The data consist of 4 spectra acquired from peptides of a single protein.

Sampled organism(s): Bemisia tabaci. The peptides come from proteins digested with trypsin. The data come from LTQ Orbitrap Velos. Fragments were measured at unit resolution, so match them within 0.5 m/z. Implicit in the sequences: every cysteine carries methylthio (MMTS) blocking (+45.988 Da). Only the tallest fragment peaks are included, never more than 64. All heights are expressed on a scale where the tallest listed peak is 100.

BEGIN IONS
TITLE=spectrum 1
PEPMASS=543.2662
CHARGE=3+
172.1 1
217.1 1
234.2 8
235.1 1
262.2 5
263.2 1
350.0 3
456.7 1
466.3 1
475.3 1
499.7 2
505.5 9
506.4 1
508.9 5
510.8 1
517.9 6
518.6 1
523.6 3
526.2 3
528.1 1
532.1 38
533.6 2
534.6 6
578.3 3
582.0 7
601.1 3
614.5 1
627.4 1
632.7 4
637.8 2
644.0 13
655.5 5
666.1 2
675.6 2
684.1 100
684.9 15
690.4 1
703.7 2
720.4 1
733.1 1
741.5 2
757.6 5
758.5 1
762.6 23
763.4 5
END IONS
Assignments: {"a2": 234.2, "y13+++": 505.5, "y9++": 532.1, "y10++": 582.0, "y11++": 655.5, "y12++ or b12++": 684.1, "b13++": 741.5, "y13++": 757.6}
Candidate: NFGFVHIDAHDLDK, probability 0.99

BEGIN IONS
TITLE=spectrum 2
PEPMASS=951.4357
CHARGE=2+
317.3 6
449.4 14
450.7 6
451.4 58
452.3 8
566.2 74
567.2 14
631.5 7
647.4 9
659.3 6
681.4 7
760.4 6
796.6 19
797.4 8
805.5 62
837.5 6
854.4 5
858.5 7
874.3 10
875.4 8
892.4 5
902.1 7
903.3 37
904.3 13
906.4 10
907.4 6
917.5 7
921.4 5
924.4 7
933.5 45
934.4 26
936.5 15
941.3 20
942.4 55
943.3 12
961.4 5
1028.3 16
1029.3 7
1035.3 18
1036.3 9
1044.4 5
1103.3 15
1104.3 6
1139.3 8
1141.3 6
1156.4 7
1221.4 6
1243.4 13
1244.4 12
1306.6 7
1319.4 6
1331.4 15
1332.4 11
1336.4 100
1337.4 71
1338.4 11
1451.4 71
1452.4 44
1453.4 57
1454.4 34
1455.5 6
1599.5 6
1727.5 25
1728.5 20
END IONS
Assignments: {"y3": 451.4, "y3 isotope": 452.3, "y4": 566.2, "y4 isotope": 567.2, "b5": 659.3, "y5": 681.4, "y13++": 805.5, "b7": 874.3, "y7-NH3": 924.4, "y7": 941.3, "parent-H2O++": 942.4, "b8": 961.4, "y8": 1028.3, "y8 isotope": 1029.3, "y9-NH3": 1139.3, "y9": 1156.4, "b10": 1221.4, "y10": 1243.4, "y10 isotope": 1244.4, "b11-NH3": 1319.4, "b11": 1336.4, "b11 isotope": 1337.4, "b12": 1451.4, "b12 isotope": 1452.4, "y12": 1453.4, "y12 isotope": 1454.4, "b14": 1727.5, "b14 isotope": 1728.5}
Candidate: YERPISQSPYDDFER, probability 0.99

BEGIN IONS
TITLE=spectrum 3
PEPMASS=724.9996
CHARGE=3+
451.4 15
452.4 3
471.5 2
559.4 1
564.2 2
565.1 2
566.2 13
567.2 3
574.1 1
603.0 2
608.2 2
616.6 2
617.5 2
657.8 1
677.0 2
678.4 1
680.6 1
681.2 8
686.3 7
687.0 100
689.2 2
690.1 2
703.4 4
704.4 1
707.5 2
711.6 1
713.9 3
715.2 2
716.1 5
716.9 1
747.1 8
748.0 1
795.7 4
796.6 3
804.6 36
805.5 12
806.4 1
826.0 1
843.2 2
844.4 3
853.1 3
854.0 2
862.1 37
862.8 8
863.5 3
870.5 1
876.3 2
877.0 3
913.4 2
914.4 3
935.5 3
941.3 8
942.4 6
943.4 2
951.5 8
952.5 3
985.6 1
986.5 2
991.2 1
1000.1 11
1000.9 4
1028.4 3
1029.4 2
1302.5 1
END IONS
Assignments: {"y3": 451.4, "y3 isotope": 452.4, "b4": 564.2, "y4": 566.2, "y4 isotope": 567.2, "y5": 681.2, "y16+++": 687.0, "b12++": 747.1, "b13++": 804.6, "y6": 844.4, "b14++": 862.1, "b7-NH3": 913.4, "b15++": 935.5, "y7": 941.3, "y15++": 951.5, "b16++": 1000.1, "y8": 1028.4, "y8 isotope": 1029.4}
Candidate: DRYERPISQSPYDDFER, probability 0.99

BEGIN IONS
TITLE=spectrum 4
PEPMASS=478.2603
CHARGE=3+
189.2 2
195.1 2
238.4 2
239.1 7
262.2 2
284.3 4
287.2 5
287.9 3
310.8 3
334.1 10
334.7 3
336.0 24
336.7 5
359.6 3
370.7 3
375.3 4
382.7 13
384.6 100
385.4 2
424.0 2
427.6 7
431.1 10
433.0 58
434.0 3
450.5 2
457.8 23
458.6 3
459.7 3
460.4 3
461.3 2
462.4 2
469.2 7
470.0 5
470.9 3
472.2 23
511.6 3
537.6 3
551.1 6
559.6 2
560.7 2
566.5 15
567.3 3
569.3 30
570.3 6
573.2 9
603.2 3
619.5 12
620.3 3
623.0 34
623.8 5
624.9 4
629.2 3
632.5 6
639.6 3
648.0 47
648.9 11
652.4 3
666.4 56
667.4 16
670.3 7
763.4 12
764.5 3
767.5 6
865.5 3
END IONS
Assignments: {"y2": 262.2, "y6++": 334.1, "b6++": 336.0, "y7++": 382.7, "b7++": 384.6, "y8++": 431.1, "b8++": 433.0, "y4": 472.2, "y5": 569.3, "y5 isotope": 570.3, "b5": 573.2, "y6": 666.4, "y6 isotope": 667.4, "b6": 670.3, "y7": 763.4, "y7 isotope": 764.5, "b7": 767.5}
Candidate: GRDFPPPPPLPSR, probability 0.99

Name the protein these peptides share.
RNA-binding protein lark (BEMITA_LOCUS11338, A0A9P0F5J6).

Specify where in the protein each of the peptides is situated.
NFGFVHIDAHDLDK (124-137), DRYERPISQSPYDDFER (251-267), YERPISQSPYDDFER (253-267), GRDFPPPPPLPSR (280-292).

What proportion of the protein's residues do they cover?
Out of 364 residues, 44; that is 12%.